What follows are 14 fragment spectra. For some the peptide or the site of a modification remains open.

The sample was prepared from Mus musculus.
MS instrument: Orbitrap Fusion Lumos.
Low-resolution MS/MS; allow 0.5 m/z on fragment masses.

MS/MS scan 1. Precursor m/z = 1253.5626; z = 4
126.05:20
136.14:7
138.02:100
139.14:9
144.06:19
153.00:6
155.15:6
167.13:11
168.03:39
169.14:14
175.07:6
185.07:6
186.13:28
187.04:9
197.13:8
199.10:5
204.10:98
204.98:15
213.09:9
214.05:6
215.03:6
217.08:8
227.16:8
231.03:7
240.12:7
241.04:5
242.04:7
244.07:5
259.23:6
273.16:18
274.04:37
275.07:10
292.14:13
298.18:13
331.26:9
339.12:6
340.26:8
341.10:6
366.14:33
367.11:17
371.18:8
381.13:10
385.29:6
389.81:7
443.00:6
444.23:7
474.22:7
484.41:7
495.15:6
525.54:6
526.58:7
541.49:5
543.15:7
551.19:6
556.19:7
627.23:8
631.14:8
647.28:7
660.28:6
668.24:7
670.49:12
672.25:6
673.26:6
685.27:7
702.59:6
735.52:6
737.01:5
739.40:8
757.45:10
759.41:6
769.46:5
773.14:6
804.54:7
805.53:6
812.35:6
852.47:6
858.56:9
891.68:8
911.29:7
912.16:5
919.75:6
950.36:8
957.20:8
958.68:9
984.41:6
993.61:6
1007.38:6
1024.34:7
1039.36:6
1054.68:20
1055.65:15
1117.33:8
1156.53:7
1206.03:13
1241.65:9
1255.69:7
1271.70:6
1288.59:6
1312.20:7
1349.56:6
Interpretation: none found

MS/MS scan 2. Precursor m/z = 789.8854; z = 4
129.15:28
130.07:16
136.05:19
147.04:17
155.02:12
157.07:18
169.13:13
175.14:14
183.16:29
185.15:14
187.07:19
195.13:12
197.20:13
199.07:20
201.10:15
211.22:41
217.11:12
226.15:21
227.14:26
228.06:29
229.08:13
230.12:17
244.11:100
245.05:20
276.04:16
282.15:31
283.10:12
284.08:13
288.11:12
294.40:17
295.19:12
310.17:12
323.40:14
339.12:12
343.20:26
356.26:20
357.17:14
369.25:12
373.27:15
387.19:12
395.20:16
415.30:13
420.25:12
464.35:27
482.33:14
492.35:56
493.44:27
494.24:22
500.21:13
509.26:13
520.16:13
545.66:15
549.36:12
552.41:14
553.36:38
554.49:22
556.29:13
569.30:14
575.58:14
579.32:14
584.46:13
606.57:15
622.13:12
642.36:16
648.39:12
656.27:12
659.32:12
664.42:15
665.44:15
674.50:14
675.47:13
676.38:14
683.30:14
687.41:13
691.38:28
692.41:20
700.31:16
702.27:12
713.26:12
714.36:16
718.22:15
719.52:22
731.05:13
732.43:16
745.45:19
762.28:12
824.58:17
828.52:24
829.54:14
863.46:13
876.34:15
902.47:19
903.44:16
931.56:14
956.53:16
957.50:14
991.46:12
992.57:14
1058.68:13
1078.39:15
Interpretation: VQPPSPLPSSIDSNSS(+79.97)PEEATQFQPIVPK
P(correct): 25%
Close rivals: VQPPSPLPSSIDSNSSPEEAT(+79.97)QFQPIVPK - 20%; VQPPSPLPSS(+79.97)IDSNSSPEEATQFQPIVPK - 15%; VQPPSPLPSSIDS(+79.97)NSSPEEATQFQPIVPK - 15%
Peaks accounted for (top candidate):
y(2)	244.11
y(5)	553.36
b(2)	228.06
y(2)-17	227.14
y(3)	343.20
y(7)	828.52
y(2)-18	226.15
y(1)	147.04
y(8)	956.53
y(6)-17	664.42
y(7) 13C	829.54
b(5)	509.26

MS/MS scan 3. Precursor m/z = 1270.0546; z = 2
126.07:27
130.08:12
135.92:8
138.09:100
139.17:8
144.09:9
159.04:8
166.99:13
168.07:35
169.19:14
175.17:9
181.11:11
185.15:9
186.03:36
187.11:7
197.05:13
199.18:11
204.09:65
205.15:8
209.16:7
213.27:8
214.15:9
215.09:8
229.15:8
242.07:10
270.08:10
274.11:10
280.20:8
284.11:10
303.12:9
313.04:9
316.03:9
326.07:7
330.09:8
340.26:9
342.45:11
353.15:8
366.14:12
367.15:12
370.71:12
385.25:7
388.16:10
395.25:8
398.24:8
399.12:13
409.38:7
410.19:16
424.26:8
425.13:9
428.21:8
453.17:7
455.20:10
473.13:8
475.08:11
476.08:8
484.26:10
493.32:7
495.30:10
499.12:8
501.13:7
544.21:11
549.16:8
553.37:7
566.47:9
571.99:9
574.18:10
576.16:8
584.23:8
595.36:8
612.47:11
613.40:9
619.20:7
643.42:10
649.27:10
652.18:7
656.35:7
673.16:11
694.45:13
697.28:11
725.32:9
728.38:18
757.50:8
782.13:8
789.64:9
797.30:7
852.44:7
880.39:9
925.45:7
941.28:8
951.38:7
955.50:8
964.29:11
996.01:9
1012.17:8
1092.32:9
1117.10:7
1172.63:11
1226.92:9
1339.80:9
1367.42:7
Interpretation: unidentified

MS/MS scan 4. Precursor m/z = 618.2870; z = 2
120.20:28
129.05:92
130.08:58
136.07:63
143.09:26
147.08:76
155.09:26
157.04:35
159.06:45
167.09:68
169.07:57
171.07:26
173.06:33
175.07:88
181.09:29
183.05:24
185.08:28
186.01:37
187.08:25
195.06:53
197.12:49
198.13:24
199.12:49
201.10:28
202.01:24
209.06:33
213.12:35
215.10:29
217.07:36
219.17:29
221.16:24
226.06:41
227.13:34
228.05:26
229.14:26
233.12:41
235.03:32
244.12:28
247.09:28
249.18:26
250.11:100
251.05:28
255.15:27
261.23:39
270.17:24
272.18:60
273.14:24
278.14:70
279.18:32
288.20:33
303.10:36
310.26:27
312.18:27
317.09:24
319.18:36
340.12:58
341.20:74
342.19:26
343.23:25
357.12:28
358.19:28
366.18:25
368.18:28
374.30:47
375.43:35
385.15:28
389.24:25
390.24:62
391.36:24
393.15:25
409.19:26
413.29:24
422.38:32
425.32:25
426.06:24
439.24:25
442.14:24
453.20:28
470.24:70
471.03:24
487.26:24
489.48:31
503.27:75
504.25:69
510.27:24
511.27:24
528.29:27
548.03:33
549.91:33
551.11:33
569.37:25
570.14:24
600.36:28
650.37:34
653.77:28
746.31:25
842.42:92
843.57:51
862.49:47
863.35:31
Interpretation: no reliable match

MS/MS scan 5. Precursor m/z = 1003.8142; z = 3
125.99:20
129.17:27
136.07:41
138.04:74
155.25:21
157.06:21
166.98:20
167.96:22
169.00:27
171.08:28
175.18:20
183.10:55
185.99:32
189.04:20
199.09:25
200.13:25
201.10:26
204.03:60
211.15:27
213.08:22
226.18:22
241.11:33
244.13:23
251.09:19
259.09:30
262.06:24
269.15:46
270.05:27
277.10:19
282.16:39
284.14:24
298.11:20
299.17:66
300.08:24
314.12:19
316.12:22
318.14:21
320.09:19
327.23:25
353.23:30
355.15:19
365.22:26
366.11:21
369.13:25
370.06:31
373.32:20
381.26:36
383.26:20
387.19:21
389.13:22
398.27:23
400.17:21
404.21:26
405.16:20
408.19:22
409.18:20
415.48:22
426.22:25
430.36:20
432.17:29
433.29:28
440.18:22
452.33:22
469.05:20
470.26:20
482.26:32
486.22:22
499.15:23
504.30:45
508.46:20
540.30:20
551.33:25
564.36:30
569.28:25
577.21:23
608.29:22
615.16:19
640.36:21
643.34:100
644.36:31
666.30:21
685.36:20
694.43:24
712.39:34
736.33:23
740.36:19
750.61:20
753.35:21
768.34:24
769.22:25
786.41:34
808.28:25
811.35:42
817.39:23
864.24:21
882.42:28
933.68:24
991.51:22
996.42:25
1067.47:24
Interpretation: VAQVTGETPIAVMGEFGDLNAVS(+79.97)PGNLDK
P(correct): 99%
Peaks accounted for:
y(6)	643.34
b(3)	299.17
y(8)-98	811.35
b(3)-17	282.16
b(4)-17	381.26
b(8)	786.41
y(7)-98	712.39
b(5)-17	482.26
y(6) 13C	644.36
b(2)	171.08
y(9)-98	882.42
b(10) or y(10)-98	996.42
b(8)-18	768.34
b(11)	1067.47
y(2)	262.06
b(4)	398.27
b(7)	685.36

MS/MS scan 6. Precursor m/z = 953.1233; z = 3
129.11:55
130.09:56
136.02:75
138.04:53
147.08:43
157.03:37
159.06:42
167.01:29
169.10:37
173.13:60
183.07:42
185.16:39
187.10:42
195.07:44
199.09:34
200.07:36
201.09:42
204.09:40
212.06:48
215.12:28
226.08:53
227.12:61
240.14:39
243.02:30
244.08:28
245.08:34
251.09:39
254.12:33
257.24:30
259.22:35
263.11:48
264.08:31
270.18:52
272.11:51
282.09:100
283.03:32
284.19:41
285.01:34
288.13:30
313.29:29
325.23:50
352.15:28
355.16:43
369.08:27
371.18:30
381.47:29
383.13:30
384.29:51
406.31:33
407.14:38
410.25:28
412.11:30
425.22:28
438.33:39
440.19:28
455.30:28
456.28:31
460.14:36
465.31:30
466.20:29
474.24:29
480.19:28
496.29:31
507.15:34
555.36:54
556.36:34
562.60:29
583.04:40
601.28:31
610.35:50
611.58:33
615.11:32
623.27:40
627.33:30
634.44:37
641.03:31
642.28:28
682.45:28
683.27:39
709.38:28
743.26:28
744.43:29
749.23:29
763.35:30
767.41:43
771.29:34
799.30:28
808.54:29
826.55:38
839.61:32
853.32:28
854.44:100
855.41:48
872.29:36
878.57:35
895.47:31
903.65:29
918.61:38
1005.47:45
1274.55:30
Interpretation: unassigned

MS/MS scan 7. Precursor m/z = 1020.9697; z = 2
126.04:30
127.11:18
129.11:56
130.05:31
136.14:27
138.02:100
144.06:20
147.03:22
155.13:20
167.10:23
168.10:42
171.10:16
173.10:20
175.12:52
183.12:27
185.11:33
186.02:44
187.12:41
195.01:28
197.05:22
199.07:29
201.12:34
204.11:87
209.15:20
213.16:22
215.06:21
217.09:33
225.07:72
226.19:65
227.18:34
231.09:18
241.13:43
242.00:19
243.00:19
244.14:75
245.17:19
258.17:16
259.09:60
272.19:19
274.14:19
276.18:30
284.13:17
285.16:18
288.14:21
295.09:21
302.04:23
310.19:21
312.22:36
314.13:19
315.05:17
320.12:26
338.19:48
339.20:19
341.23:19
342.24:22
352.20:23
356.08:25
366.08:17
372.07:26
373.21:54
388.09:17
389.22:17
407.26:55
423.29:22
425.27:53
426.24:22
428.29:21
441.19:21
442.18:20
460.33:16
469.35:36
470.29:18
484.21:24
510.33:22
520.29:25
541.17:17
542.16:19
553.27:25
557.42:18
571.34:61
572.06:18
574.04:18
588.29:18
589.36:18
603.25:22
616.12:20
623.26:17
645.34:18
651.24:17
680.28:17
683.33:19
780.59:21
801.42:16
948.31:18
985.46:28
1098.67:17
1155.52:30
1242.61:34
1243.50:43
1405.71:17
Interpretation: ISHSLYSGIEGLDES(+79.97)PTR
P(correct): 90%
Close rivals: ISHSLYS(+79.97)GIEGLDESPTR - 5%
Peaks accounted for (top candidate):
y(5)-98	571.34
y(2)-17	259.09
b(4)-18	407.26
y(3)	373.21
b(4)	425.27
y(1)	175.12
b(3)	338.19
b(2)	201.12
y(12)-98	1242.61
y(2)	276.18
y(11)-98	1155.52
y(9)-98	985.46
b(2)-18	183.12
immonium Y	136.14
b(3)-18	320.12
b(5)-18	520.29
a(5)	510.33
a(3)	310.19
a(2)	173.10
b(6)-18	683.33
y(13)-98	1405.71
y(5)-18	651.24
y(2)-18	258.17

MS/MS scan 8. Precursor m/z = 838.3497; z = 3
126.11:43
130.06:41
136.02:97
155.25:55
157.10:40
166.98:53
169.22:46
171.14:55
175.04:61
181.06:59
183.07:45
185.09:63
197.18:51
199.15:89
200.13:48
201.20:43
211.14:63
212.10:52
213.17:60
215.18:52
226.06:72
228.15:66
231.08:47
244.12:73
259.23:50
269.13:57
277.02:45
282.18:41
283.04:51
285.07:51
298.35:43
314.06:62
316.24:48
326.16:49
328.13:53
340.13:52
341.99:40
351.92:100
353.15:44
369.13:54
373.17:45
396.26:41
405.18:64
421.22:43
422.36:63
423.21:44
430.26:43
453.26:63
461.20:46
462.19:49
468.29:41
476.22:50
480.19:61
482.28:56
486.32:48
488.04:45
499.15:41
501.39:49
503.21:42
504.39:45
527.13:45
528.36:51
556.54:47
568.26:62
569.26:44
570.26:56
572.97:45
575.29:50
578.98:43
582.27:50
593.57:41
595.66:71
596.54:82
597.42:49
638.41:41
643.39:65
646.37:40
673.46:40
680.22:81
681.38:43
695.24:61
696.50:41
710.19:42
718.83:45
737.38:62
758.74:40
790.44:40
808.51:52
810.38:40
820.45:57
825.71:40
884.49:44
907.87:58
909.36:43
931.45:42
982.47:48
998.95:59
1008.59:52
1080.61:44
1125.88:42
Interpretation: unassigned

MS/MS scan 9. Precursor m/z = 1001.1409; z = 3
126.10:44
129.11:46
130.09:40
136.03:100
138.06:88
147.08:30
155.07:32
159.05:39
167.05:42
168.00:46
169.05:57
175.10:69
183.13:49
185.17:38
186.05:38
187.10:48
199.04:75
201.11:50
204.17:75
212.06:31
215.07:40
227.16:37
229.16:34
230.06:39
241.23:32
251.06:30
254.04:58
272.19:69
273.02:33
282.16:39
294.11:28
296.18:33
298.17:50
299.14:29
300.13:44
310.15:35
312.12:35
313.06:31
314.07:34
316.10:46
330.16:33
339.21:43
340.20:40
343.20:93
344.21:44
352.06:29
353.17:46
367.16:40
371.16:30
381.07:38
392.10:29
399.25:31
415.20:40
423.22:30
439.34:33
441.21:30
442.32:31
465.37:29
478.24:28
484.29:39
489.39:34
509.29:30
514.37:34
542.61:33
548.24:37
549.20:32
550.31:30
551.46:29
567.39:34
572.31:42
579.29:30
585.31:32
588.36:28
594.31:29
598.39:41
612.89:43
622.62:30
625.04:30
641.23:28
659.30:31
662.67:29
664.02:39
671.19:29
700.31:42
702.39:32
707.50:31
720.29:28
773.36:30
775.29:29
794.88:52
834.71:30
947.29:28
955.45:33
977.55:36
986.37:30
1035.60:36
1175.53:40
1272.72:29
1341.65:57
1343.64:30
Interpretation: unknown

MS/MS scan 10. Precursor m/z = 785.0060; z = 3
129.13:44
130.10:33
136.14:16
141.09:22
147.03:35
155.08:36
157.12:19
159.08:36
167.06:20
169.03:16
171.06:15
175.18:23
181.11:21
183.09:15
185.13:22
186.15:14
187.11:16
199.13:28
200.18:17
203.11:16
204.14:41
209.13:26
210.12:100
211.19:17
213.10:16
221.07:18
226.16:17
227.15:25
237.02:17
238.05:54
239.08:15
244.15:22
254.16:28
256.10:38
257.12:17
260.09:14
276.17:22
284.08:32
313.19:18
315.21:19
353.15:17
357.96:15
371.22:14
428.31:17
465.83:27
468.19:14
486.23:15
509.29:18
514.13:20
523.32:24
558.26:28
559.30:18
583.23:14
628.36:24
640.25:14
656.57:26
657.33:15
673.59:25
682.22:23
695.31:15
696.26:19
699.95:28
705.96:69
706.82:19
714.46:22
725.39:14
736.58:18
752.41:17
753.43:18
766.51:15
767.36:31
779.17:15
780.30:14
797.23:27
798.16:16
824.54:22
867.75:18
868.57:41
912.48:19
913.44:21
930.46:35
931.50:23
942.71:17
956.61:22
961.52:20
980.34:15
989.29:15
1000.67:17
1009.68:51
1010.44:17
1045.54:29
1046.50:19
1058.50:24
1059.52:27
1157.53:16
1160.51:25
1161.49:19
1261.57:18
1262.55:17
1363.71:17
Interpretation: GT(+79.97)PPWSDGLTTDDSERPQEGK
P(correct): 50%
Close rivals: GTPPWS(+79.97)DGLTTDDSERPQEGK - 45%
Peaks accounted for (top candidate):
y(19)^3	705.96
b(3)-98	238.05
y(18)^2	1009.68
y(1)-18	129.13
y(2)	204.14
immonium W	159.08
y(1)	147.03
y(8)	930.46
y(14)^2	767.36
y(9)	1045.54
y(5)	558.26
y(8)^2	465.83
y(10)	1160.51
y(8) 13C	931.50
b(2)-98	141.09
y(6)	714.46
y(15)^2	824.54
y(8)-17	913.44
y(3)^2	167.06
y(8)-18	912.48
y(10) 13C	1161.49
y(9) 13C	1046.50
y(11)	1261.57
precursor-98^3	752.41
y(11) 13C	1262.55
y(2)-17	187.11
precursor-18^3	779.17

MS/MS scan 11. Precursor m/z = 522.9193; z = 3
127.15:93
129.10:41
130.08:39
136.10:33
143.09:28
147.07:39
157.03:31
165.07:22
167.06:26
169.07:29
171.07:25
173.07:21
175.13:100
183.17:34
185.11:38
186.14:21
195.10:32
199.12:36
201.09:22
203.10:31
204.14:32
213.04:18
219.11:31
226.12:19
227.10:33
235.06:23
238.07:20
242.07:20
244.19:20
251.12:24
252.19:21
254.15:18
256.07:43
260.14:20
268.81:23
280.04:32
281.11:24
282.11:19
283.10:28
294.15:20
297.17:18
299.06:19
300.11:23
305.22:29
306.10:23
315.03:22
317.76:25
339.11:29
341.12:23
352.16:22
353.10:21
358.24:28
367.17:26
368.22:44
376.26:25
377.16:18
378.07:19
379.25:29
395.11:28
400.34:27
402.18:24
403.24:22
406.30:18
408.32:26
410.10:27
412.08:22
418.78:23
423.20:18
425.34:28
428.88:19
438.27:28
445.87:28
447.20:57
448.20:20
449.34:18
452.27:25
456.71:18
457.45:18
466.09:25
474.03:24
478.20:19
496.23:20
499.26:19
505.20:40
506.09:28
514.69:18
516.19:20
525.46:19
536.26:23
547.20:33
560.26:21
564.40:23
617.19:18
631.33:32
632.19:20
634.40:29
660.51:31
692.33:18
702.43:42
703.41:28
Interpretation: no reliable match

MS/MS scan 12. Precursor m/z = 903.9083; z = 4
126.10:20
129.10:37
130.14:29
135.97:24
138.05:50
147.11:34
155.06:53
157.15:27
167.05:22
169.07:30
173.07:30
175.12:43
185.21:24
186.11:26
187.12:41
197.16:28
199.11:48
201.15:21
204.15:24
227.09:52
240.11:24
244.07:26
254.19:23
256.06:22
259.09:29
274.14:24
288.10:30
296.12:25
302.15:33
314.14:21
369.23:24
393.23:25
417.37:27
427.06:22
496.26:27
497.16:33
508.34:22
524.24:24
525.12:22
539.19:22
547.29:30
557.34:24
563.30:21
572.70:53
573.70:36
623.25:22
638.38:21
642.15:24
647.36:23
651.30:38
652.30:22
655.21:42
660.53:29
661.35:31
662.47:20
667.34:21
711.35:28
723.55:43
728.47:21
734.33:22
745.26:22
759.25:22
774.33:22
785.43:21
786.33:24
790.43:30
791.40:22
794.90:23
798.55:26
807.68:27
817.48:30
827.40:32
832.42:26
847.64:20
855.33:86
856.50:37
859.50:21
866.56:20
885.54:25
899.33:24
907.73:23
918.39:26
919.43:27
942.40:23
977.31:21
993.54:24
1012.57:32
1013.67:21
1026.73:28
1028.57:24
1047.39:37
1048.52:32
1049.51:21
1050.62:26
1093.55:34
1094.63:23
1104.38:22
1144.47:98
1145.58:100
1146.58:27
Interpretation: RPASGADSLHTPEPESLS(+79.97)PGTPGFPEQEEDELR
P(correct): 40%
Close rivals: RPASGADSLHT(+79.97)PEPESLSPGTPGFPEQEEDELR - 20%; RPASGADSLHTPEPES(+79.97)LSPGTPGFPEQEEDELR - 20%; RPASGADSLHTPEPESLSPGT(+79.97)PGFPEQEEDELR - 10%
Peaks accounted for (top candidate):
y(9)	1144.47
b(9)	855.33
y(9)^2	572.70
y(1)	175.12
b(21)^3 or y(12)^2	723.55
b(7)	655.21
y(8)	1047.39
b(9) 13C	856.50
a(1)	129.10
b(11)	1093.55
y(5)	661.35
b(11)^2	547.29
y(2)	288.10
y(6)	790.43
b(13)^2	660.53
y(7)	918.39
y(16)-98^2	885.54
y(8)^2	524.24
b(2)	254.19
b(11) 13C	1094.63

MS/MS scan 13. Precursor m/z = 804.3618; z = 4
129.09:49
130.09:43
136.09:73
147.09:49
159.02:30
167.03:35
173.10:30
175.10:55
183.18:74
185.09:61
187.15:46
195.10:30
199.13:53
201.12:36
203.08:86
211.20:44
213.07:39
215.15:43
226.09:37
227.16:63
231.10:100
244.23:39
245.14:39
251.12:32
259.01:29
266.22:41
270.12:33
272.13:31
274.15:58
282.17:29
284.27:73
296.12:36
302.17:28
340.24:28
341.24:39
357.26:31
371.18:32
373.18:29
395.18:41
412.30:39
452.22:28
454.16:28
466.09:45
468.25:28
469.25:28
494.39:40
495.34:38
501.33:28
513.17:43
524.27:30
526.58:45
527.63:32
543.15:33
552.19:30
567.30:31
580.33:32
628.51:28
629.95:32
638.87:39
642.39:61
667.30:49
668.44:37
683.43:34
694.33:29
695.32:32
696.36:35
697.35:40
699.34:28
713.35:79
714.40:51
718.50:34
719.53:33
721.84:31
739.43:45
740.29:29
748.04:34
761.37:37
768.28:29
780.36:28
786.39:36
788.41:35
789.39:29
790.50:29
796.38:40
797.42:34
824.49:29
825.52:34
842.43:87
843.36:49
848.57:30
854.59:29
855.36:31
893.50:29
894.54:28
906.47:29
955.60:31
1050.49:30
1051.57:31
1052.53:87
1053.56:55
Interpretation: TEAS(+79.97)PESMLSPSHGSNLIEDPLEAETQHK
P(correct): 55%
Close rivals: TEASPESMLS(+79.97)PSHGSNLIEDPLEAETQHK - 30%; TEASPES(+79.97)MLSPSHGSNLIEDPLEAETQHK - 5%
Peaks accounted for (top candidate):
b(2)	231.10
y(7)	842.43
y(9)	1052.53
a(2)	203.08
y(6)	713.35
y(2)	284.27
y(5)	642.39
a(3)	274.15
y(9) 13C	1053.56
y(7) 13C	843.36
y(1)-18	129.09
y(1)	147.09
y(4)	513.17
b(14)-98^2	697.35
y(3)	412.30
b(4)-98	371.18
y(19)^2	1051.57
y(8)	955.60
y(7)-18	824.49
y(21)^3	768.28
b(17)-98^2	854.59
b(3)	302.17
b(5)-98	468.25

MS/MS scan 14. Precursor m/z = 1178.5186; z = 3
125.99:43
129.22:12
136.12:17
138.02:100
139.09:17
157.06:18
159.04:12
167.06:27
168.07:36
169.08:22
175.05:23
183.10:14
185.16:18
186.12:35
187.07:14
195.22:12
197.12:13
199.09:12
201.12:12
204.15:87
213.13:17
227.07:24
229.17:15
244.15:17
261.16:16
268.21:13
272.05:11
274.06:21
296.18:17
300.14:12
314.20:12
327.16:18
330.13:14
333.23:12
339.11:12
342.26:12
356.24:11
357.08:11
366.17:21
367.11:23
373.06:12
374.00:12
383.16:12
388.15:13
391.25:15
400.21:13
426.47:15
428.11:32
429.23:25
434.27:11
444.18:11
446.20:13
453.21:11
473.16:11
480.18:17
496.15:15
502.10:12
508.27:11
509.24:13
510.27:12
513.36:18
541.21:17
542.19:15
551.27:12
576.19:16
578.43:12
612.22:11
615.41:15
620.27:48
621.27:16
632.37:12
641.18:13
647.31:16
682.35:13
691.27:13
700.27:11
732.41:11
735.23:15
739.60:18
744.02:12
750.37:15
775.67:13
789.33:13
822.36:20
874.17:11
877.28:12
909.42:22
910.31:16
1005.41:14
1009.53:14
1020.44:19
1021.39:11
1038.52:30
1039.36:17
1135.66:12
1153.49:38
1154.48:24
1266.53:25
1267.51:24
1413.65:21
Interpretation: unassigned